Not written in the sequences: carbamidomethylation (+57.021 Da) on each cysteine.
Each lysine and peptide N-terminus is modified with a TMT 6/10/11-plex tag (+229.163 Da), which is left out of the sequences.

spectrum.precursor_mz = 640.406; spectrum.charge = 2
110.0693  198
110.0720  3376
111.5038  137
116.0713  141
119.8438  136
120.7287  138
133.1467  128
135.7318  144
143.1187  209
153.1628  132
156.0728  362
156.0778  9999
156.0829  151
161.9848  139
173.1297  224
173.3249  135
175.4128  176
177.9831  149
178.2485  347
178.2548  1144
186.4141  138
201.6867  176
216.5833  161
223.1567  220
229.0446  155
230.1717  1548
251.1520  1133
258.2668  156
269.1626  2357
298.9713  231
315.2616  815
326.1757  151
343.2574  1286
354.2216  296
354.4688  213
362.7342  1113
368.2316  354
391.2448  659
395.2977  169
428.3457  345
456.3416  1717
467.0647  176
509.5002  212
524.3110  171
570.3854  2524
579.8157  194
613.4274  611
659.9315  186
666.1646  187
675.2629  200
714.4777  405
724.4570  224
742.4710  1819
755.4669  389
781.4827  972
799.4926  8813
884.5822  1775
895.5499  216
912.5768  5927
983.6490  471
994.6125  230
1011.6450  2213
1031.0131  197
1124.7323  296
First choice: LINATGIVLH
How sure: 99%
Mods: only the fixed ones; Formula: C56[13C]4H103N14[15N]O15; Calculated mass: 1278.7863 Da; Backbone bonds with an ion: 8 of 9; Protein: L-seryl-tRNA(Sec) selenium transferase (selA, B8FUK2); Species: Desulfitobacterium hafniense; Observed mass: 1278.797 Da; Termini: one end was not made by the enzyme
Marked peaks:
  156.0778 y1
  269.1626 y2
  368.2316 y3
  343.2574 b1
  456.3416 b2
  570.3854 b3
  742.4710 b5
  799.4926 b6
  912.5768 b7
  1011.6450 b8
  1124.7323 b9
  251.1520 y2-H2O
  724.4570 b5-H2O
  781.4827 b6-H2O
  895.5499 b7-NH3
  994.6125 b8-NH3
  315.2616 a1
  428.3457 a2
  714.4777 a5
  884.5822 a7
  983.6490 a8
  110.0720 Imm-H
  230.1717 cleaved tag

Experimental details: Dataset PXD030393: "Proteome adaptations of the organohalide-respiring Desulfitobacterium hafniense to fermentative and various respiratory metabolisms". Organism of origin: Desulfitobacterium hafniense DCB-2. Recorded for this sample: strain: DCB-2; material: cells; extract: OFF-Gel peptide fraction; fraction: 10. Cleaved with trypsin. Acquired on Orbitrap Fusion Lumos with HCD.